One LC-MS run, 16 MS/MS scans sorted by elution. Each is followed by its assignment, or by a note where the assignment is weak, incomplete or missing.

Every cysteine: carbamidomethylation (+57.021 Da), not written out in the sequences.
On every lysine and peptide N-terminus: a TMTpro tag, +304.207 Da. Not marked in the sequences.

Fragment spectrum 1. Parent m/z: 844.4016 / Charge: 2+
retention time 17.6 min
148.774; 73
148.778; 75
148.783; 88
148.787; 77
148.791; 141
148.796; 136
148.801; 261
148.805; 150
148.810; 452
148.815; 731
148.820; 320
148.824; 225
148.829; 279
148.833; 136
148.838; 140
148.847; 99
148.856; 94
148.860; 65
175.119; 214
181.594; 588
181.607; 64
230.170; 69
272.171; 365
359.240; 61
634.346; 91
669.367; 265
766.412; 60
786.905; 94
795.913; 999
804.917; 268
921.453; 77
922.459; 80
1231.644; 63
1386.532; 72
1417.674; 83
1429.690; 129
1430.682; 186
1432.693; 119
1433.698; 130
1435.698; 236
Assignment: NSGATADAGSIS[Phospho]PR
Assignment confidence: 0.75
Next best: NSGATADAGS[Phospho]ISPR - 0.15
The peaks do not settle the modification site.
Fragment ions, taking the likeliest candidate:
- y1, 175.119
- y2, 272.171
- b4, 634.346
- y7-H3PO4, 669.367
- b7, 921.453
- b7 isotope, 922.459
- b11-H2O, 1231.644

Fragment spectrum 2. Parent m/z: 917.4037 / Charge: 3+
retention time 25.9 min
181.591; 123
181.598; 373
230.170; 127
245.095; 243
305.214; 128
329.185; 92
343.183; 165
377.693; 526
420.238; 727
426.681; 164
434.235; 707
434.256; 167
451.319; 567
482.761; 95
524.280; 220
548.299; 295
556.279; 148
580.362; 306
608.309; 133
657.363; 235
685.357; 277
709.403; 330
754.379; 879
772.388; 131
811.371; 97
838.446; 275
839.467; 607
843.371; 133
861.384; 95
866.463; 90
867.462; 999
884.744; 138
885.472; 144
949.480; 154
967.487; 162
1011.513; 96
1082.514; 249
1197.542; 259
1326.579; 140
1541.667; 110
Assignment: EGGHS[Phospho]LPM[Oxidation]SQEDDEEEEK
Assignment confidence: 0.99
Precursor error: -1.1 ppm
Fragment ions:
- internal-PM[Oxidation], 245.095
- intact tag, 305.214
- b4++, 343.183
- b5-H3PO4++, 377.693
- b5++, 426.681
- b6-H3PO4++, 434.235
- b1, 434.256
- y1, 451.319
- b7-H3PO4++, 482.761
- b3, 548.299
- b8-H3PO4++, 556.279
- y2, 580.362
- a4, 657.363
- b4, 685.357
- y3, 709.403
- b5-H3PO4, 754.379
- y4, 838.446
- b13-H3PO4++, 843.371
- b6-H3PO4, 867.462
- precursor-H3PO4+++, 884.744
- y5-H2O, 949.480
- y5, 967.487
- y6, 1082.514
- y7, 1197.542
- y8, 1326.579
- y10, 1541.667

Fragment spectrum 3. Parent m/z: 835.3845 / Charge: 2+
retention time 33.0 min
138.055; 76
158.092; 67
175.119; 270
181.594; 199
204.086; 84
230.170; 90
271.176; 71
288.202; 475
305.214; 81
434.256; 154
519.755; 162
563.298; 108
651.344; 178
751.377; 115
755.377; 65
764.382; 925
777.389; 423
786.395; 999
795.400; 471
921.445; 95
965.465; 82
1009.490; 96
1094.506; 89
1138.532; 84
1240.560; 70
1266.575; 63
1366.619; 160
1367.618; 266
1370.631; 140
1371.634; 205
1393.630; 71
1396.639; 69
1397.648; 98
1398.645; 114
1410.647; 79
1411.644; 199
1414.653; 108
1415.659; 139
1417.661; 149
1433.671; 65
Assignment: EETSTS[Phospho]YAELR
Assignment confidence: 0.70
Next best: EETST[Phospho]SYAELR - 0.25
The peaks do not settle the modification site.
Fragment ions, taking the likeliest candidate:
- y1-NH3, 158.092
- y1, 175.119
- y2-NH3, 271.176
- y2, 288.202
- intact tag, 305.214
- b1, 434.256
- b2, 563.298
- y5, 651.344
- b4, 751.377
- precursor-H3PO4++, 786.395
- b6-H3PO4, 921.445
- y9-H3PO4, 1009.490
- y10-H3PO4, 1138.532

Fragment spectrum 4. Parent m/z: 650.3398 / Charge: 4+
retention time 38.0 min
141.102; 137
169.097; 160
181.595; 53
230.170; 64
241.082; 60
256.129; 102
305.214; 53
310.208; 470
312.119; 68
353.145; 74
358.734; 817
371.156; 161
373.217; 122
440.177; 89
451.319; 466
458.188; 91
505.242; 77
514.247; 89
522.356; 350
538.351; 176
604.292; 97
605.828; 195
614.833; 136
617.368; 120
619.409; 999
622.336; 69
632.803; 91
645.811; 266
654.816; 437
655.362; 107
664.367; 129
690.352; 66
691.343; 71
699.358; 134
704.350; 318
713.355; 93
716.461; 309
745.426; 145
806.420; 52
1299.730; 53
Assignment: RSS[Phospho]QPSPTTVPASDSPPAK
Assignment confidence: 0.55
Next best: RS[Phospho]SQPSPTTVPASDSPPAK - 0.40
The peaks do not settle the modification site.
Fragment ions, taking the likeliest candidate:
- internal-PA-CO, 141.102
- internal-PA, 169.097
- internal-PAS, 256.129
- intact tag, 305.214
- y3++, 310.208
- y4++, 358.734
- internal-PASD, 371.156
- b4-H3PO4++, 373.217
- y1, 451.319
- internal-PASDS, 458.188
- b6-H2O++, 505.242
- b6++, 514.247
- y2, 522.356
- b8-H2O++, 604.292
- b9-H3PO4++, 614.833
- b3-H3PO4, 617.368
- y3, 619.409
- b9-H2O++, 654.816
- b10-H3PO4++, 664.367
- b10-H2O++, 704.350
- b10++, 713.355
- y4, 716.461
- b4-H3PO4, 745.426

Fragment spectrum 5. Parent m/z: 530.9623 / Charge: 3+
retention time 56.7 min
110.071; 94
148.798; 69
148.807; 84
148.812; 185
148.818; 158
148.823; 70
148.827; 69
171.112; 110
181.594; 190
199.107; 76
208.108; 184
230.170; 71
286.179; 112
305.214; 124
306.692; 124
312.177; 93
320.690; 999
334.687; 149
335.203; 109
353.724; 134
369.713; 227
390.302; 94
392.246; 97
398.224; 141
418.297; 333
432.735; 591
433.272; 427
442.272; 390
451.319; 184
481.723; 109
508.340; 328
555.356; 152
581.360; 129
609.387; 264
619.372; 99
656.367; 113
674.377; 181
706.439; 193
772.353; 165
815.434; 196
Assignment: SS[Phospho]GVGLPTGK
Assignment confidence: 0.98
Precursor error: -1.5 ppm
Fragment ions:
- intact tag, 305.214
- y4++, 353.724
- b1, 392.246
- y1, 451.319
- y2, 508.340
- y3, 609.387
- b5-H3PO4, 674.377
- y4, 706.439
- b5, 772.353

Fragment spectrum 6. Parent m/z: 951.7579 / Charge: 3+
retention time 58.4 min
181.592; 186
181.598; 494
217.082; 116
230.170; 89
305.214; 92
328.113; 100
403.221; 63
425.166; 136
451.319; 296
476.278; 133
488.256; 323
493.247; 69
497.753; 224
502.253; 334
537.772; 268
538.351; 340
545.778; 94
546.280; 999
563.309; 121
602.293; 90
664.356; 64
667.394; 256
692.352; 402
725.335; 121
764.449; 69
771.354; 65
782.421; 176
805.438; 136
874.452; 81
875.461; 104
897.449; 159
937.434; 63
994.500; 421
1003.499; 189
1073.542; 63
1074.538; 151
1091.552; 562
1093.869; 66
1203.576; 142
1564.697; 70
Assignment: GNSELS[Phospho]EAENMDTPPDDESK
Assignment confidence: 0.99
Precursor error: -1.3 ppm
Fragment ions:
- internal-SE, 217.082
- intact tag, 305.214
- internal-PDD, 328.113
- internal-PPDD, 425.166
- y1, 451.319
- b2, 476.278
- y6++, 497.753
- y7-NH3++, 537.772
- y2, 538.351
- y7++, 546.280
- b3, 563.309
- a4, 664.356
- y3, 667.394
- b4, 692.352
- y4, 782.421
- b5, 805.438
- b6-H3PO4, 874.452
- y5, 897.449
- y6, 994.500
- b7-H3PO4, 1003.499
- y7-H2O, 1073.542
- b8-H3PO4, 1074.538
- y7, 1091.552
- b9-H3PO4, 1203.576

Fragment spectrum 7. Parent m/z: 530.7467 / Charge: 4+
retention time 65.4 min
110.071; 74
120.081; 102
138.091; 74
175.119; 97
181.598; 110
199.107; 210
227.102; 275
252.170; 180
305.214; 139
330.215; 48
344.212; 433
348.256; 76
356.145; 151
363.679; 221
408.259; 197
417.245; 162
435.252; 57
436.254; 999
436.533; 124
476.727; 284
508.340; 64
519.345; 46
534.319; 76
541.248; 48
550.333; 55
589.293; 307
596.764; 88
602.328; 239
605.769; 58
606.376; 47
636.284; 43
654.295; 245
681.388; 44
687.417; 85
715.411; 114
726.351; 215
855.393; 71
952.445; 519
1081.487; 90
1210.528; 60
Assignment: MPS[Phospho]IPEEPEHGDLER
Assignment confidence: 0.99
Precursor error: -1.9 ppm
Fragment ions:
- immonium H, 110.071
- y1, 175.119
- internal-PE-CO, 199.107
- internal-PE, 227.102
- intact tag, 305.214
- internal-PEE, 356.145
- y6++, 363.679
- a1, 408.259
- y3, 417.245
- b1, 436.254
- y11+++, 436.533
- y8++, 476.727
- y9++, 541.248
- y5, 589.293
- y10-H2O++, 596.764
- b3-H3PO4, 602.328
- y10++, 605.769
- y11++, 654.295
- b4-H3PO4, 715.411
- y6, 726.351
- y7, 855.393
- y8, 952.445
- y9, 1081.487
- y10, 1210.528

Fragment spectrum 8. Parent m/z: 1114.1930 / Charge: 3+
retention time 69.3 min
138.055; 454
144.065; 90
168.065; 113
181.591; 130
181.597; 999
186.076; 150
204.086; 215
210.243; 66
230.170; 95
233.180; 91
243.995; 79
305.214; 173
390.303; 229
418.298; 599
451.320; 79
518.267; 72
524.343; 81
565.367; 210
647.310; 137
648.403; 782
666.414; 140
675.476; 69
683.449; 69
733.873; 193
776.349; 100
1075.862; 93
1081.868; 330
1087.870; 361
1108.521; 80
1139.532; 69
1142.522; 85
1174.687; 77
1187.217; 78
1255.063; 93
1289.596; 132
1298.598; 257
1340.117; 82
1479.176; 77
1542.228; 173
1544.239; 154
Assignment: LFTPTNS[Phospho]QVEEEDKEEEENATGR
Assignment confidence: 0.45
Next best: LFTPT[Phospho]NSQVEEEDKEEEENATGR - 0.35; LFT[Phospho]PTNSQVEEEDKEEEENATGR - 0.10
The peaks do not settle the modification site.
Fragment ions, taking the likeliest candidate:
- intact tag, 305.214
- a1, 390.303
- b1, 418.298
- y5, 518.267
- b2, 565.367
- y6, 647.310
- b3-H2O, 648.403
- b3, 666.414
- y10++, 733.873
- y7, 776.349
- precursor-NH3+++, 1108.521

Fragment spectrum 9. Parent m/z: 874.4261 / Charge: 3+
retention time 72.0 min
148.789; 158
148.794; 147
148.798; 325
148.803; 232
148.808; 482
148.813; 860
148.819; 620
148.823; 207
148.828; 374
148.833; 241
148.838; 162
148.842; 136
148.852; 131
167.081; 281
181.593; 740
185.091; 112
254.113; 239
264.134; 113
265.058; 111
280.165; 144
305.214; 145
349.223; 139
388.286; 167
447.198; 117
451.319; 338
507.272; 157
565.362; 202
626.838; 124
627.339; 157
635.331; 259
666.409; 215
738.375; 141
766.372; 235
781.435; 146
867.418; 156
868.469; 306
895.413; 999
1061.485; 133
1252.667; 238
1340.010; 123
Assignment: SDQMEPS[Phospho]PLPSSLSDTNK
Assignment confidence: 0.99
Precursor error: -0.9 ppm
Fragment ions:
- intact tag, 305.214
- y1, 451.319
- b2, 507.272
- y2, 565.362
- y9++, 626.838
- y9++ isotope, 627.339
- b3, 635.331
- y3, 666.409
- a4, 738.375
- b4, 766.372
- y4, 781.435
- a5, 867.418
- y5, 868.469
- b5, 895.413
- b7-H3PO4, 1061.485
- y9, 1252.667

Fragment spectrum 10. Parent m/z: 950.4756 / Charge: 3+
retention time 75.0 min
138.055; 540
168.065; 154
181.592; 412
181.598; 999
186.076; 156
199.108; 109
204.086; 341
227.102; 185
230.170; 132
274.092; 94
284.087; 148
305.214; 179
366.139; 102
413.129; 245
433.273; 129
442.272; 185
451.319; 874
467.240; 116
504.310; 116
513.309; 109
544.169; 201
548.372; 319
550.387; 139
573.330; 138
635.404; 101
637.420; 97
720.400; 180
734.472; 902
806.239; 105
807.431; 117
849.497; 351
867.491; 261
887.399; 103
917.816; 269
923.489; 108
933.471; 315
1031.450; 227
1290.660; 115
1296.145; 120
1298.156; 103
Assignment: QAS[Phospho]FSGSPEIAQGEAGVDPSVK
Assignment confidence: 0.90
Next best: QASFS[Phospho]GSPEIAQGEAGVDPSVK - 0.05
The peaks do not settle the modification site.
Precursor error: -3.2 ppm
Fragment ions, taking the likeliest candidate:
- intact tag, 305.214
- b1, 433.273
- y1, 451.319
- b2, 504.310
- y2, 550.387
- b3-H3PO4, 573.330
- y3, 637.420
- b4-H3PO4, 720.400
- y4, 734.472
- b5-H3PO4, 807.431
- y5, 849.497
- b5-H2O, 887.399
- precursor-H3PO4+++, 917.816
- b7-H2O, 1031.450
- b10-H3PO4, 1290.660

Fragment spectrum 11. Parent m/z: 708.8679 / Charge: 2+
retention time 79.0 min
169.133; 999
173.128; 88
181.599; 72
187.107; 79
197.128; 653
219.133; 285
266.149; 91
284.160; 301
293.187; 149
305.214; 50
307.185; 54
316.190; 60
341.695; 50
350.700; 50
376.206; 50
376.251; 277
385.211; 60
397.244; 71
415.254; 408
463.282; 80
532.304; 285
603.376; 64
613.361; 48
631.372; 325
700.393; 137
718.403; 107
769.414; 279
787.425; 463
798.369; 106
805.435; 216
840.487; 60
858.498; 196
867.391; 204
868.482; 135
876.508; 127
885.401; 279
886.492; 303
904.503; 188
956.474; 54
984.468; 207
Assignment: ASS[Phospho]VSSVPVSI
Assignment confidence: 0.98
Precursor error: -1.5 ppm
Fragment ions:
- y2, 219.133
- internal-SVP-H2O, 266.149
- internal-SVP, 284.160
- intact tag, 305.214
- b1, 376.251
- y4-H2O, 397.244
- y4, 415.254
- b2, 463.282
- b3-H3PO4, 532.304
- b4-H3PO4, 631.372
- b5-H3PO4, 718.403
- b5-H2O, 798.369
- b6-H3PO4, 805.435
- b6-H2O, 885.401
- b7-H3PO4, 904.503
- b7-H2O, 984.468

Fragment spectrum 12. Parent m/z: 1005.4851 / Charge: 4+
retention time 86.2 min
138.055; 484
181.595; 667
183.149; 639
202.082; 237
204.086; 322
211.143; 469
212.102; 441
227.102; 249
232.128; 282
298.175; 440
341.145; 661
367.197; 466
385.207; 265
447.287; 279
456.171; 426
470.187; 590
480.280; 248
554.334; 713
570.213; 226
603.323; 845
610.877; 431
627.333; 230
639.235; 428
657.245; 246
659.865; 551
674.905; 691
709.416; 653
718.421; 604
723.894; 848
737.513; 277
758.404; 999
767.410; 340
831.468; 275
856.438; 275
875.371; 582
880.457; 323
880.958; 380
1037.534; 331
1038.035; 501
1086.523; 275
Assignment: KSS[Phospho]VDIQSPEGGDNSVPLSSIEQTPNEESSNV
Assignment confidence: 0.55
Next best: KS[Phospho]SVDIQSPEGGDNSVPLSSIEQTPNEESSNV - 0.35
The peaks do not settle the modification site.
Fragment ions, taking the likeliest candidate:
- internal-PL-CO, 183.149
- internal-NS, 202.082
- internal-PL, 211.143
- internal-PN, 212.102
- internal-PE, 227.102
- y2, 232.128
- internal-PLS, 298.175
- internal-PNE, 341.145
- internal-PLSS, 385.207
- b3-H3PO4++, 447.287
- internal-PEGGD, 456.171
- internal-PNEE, 470.187
- b5-H3PO4++, 554.334
- internal-PEGGDN, 570.213
- b5++, 603.323
- b6-H3PO4++, 610.877
- internal-PLSSIE, 627.333
- b6++, 659.865
- b7-H3PO4++, 674.905
- b8-H3PO4++, 718.421
- b7++, 723.894
- b1, 737.513
- b8-H2O++, 758.404
- b8++, 767.410
- b10-H3PO4++, 831.468
- y8, 875.371
- b10++, 880.457
- b10++ isotope, 880.958
- b15-H2O++, 1086.523

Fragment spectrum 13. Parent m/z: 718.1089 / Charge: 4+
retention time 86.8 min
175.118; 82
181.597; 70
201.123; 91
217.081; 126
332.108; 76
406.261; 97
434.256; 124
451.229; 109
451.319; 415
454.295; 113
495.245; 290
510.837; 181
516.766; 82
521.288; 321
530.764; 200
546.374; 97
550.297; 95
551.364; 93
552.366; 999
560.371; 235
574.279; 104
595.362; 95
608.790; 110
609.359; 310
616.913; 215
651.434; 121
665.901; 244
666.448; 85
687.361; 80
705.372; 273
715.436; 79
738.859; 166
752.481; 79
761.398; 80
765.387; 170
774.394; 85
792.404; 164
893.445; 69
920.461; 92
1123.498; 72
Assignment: ESPSSQS[Phospho]ASSLEVLSEDTVTK
Assignment confidence: 0.85
Precursor error: -2.6 ppm
Fragment ions:
- internal-SL, 201.123
- internal-SE, 217.081
- internal-SED, 332.108
- a1, 406.261
- b1, 434.256
- y1, 451.319
- b2, 521.288
- y2, 552.366
- y3, 651.434
- b4-H2O, 687.361
- b4, 705.372
- y4, 752.481
- b5-H2O, 774.394
- b5, 792.404
- b6, 920.461

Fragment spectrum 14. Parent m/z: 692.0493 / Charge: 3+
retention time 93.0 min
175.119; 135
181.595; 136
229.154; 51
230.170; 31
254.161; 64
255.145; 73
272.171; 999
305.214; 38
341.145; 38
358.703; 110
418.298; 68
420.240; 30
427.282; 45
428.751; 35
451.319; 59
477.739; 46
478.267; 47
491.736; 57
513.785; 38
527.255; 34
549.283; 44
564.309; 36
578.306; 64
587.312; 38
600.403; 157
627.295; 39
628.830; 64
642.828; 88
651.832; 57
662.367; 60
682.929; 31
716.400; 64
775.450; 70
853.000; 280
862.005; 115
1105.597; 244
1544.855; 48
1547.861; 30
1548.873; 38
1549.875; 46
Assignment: LLS[Phospho]PRPSLLTPAGDPR
Assignment confidence: 0.80
Next best: LLSPRPSLLT[Phospho]PAGDPR - 0.10
The peaks do not settle the modification site.
Fragment ions, taking the likeliest candidate:
- y1, 175.119
- y2-H2O, 254.161
- y2-NH3, 255.145
- y2, 272.171
- intact tag, 305.214
- internal-PAGD, 341.145
- b1, 418.298
- b5-H3PO4++, 427.282
- y10++, 513.785
- b3-H3PO4, 600.403
- b10-H3PO4++, 682.929
- b14-H3PO4++, 853.000
- y11-H2O, 1105.597

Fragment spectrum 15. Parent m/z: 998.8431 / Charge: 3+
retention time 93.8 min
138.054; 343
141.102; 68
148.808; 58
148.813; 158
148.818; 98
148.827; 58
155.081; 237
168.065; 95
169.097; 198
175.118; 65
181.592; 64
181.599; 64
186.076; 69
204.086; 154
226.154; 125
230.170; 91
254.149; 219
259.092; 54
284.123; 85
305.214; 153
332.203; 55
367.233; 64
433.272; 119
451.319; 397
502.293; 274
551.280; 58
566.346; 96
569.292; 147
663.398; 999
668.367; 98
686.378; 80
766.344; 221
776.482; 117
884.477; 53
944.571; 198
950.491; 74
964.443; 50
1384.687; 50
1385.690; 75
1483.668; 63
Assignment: QS[Phospho]PSPTLEEEPGVLSDPALPDK
Assignment confidence: 0.95
Precursor error: -1.9 ppm
Fragment ions:
- internal-PA-CO, 141.102
- internal-PG, 155.081
- internal-PA, 169.097
- internal-PGV, 254.149
- internal-EE, 259.092
- internal-EPG, 284.123
- intact tag, 305.214
- y3++, 332.203
- internal-PGVL, 367.233
- b1, 433.272
- y1, 451.319
- b2-H3PO4, 502.293
- y2, 566.346
- internal-PGVLSD, 569.292
- y3, 663.398
- b4-H3PO4, 686.378
- b4-H2O, 766.344
- y4, 776.482
- b6-H3PO4, 884.477
- y6, 944.571
- y15++, 950.491
- b6-H2O, 964.443
- b10-H3PO4, 1384.687
- b10-H3PO4 isotope, 1385.690

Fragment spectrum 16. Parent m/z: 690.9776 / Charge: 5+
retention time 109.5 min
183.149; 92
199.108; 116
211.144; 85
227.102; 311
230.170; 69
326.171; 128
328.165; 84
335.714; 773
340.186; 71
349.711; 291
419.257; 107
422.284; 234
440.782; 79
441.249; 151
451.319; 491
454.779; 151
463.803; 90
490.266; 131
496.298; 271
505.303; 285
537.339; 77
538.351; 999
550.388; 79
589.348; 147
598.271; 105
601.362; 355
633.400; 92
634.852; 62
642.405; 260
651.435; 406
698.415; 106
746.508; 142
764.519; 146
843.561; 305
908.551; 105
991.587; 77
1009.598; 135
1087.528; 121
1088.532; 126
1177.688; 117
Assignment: NLS[Phospho]PPLTPAPPPPTPLEEEPEVLLSK
Assignment confidence: 0.90
Precursor error: -2.3 ppm
Fragment ions:
- internal-PEV, 326.171
- internal-PLE, 340.186
- b1, 419.257
- y1, 451.319
- internal-PPPPT, 490.266
- y2, 538.351
- internal-PLEEE, 598.271
- b3-H3PO4, 601.362
- y3, 651.435
- b4-H3PO4, 698.415
- y4-H2O, 746.508
- y4, 764.519
- b6-H3PO4, 908.551
- b7-H3PO4, 1009.598
- b9-H3PO4, 1177.688

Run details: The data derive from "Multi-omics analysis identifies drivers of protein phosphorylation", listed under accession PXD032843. Sample source (organism): Mus musculus. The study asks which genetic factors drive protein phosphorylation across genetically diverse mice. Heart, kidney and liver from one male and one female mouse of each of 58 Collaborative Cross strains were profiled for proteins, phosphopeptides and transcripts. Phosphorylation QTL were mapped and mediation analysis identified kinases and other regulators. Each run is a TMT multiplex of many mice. Urea lysis, reduction/alkylation, Lys-C/trypsin digestion, TMT16plex (heart, kidney) or TMT11plex (liver) labelling with pooled reference channel, Fe-NTA phosphopeptide enrichment; nanoLC on Orbitrap Eclipse/Lumos, SPS-MS3, FAIMS. Sample details: strain: Collaborative Cross strains (mixed in multiplex); material: heart; treatment: fasted 6 hours; extract: Fe-NTA phosphopeptide enrichment; multiplexed samples: male and female mice of 58 Collaborative Cross strains plus pooled reference. Digestion protease: trypsin. Peptide fragmentation: HCD.